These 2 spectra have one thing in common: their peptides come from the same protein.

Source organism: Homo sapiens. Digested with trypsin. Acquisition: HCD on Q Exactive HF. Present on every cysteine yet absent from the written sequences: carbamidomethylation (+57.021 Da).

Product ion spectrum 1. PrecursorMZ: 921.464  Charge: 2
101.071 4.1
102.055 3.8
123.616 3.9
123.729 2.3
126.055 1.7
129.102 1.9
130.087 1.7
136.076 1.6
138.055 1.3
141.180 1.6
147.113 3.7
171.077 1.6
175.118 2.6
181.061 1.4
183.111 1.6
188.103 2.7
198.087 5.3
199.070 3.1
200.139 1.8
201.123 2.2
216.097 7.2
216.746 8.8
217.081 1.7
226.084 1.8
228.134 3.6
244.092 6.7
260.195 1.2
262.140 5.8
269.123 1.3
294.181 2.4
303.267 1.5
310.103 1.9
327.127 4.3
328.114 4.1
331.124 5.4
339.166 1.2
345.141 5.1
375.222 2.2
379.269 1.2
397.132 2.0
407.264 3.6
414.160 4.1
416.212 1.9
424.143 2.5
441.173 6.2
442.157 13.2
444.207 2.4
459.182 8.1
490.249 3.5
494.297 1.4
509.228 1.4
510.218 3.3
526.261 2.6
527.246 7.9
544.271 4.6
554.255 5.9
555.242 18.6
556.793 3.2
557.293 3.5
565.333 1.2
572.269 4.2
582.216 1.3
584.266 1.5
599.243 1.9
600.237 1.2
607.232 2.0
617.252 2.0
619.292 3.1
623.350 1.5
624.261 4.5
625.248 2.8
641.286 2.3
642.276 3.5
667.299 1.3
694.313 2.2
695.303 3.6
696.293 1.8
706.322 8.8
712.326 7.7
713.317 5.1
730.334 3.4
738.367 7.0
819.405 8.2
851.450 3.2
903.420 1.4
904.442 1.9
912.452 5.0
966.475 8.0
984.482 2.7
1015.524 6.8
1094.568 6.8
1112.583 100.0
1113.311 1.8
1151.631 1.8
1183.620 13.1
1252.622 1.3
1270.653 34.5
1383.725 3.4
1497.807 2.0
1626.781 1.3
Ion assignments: {"147.113": "y1 +K", "262.140": "y2 +D", "375.222": "y3 +I", "490.249": "y4 +D", "619.292": "y5 +E", "706.322": "y6 +S", "819.405": "y7 +L", "1015.524": "y9 +PV", "1112.583": "y10 +P", "556.793": "y10^2+", "1183.620": "y11 +A", "1270.653": "y12 +S", "1383.725": "y13 +I", "216.097": "b2 +QS", "345.141": "b3 +E", "459.182": "b4 +N", "572.269": "b5 +I", "730.334": "b7 +SA", "129.102": "y1-H2O", "130.087": "y1-NH3", "1094.568": "y10-H2O", "1252.622": "y12-H2O", "198.087": "b2-H2O", "199.070": "b2-NH3", "327.127": "b3-H2O", "328.114": "b3-NH3", "441.173": "b4-H2O", "442.157": "b4-NH3", "554.255": "b5-H2O", "555.242": "b5-NH3", "641.286": "b6-H2O", "642.276": "b6-NH3", "712.326": "b7-H2O", "713.317": "b7-NH3", "101.071": "a1", "188.103": "a2", "544.271": "a5", "912.452": "prec-H2O^2+", "183.111": "int. IS-H2O", "200.139": "int. NI-CO", "201.123": "int. IS", "217.081": "int. SE", "226.084": "int. EN-H2O", "228.134": "int. NI", "244.092": "int. EN", "294.181": "int. PPV", "331.124": "int. SEN", "407.264": "int. PPVL", "444.207": "int. SENI", "494.297": "int. PPVLS", "102.055": "Imm-E", "557.293": "y10^2+ isotope"}
Top candidate: QSENISAPPVLSEDIDK (secure, 99%)

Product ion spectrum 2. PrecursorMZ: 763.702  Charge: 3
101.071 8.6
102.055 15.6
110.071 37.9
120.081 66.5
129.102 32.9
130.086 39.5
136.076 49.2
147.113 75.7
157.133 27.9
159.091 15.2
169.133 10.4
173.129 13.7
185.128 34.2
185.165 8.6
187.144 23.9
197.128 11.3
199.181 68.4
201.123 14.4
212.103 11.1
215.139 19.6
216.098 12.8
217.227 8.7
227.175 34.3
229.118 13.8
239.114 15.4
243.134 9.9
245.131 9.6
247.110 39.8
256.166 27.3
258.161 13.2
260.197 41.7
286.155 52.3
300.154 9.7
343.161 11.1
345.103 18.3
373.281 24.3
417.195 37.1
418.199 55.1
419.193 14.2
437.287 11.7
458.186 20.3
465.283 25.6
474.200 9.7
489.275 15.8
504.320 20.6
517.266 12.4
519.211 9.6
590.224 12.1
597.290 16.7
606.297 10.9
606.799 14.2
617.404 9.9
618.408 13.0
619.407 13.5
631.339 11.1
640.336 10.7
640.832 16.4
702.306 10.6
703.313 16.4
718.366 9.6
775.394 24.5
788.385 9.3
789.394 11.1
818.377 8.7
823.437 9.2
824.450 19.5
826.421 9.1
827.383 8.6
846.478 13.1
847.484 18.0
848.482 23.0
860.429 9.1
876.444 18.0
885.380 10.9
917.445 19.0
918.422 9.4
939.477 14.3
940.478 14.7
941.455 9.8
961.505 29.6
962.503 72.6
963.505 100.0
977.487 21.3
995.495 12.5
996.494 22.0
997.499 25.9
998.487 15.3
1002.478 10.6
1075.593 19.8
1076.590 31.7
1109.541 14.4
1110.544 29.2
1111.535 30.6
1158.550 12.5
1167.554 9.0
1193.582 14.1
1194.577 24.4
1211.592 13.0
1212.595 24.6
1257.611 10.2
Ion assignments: {"147.113": "y1 +K", "260.197": "y2 +I", "631.339": "y6", "718.366": "y7 +S", "775.394": "y8 +G", "876.444": "y9 +T", "977.487": "y10 +T", "1109.541": "y20^2+", "185.128": "b2 +AL", "256.166": "b3 +A", "1002.478": "b9", "129.102": "y1-H2O", "130.086": "y1-NH3", "157.133": "a2", "216.098": "int. GSA", "300.154": "int. ALD", "519.211": "int. PYEE", "102.055": "Imm-E", "120.081": "Imm-F", "136.076": "Imm-Y"}
Top candidate: ALALDPYEEYFTTGSAEGNIK (secure, 99%)

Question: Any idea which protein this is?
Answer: DmX-like protein 2 (DMXL2, Q8TDJ6).